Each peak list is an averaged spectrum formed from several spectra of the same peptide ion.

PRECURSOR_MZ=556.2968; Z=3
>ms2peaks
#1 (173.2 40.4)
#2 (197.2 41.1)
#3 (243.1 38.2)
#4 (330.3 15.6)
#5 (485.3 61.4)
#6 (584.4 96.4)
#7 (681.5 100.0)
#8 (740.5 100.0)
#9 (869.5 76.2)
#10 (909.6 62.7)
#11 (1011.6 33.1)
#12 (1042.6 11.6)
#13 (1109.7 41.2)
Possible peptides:
#1 LSDLEVTLDAGIQHR 60%
#2 anything else 40%
Annotated peaks: 681.5 [y6]; 740.5 [b7-H2O]; 909.6 [y8]; 1109.7 [y10]; 173.2 [a2]

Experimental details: The sample was sourced from Zea mays. The peptide ions were fragmented by HCD. The fragment scans are low resolution (about ±0.5 m/z).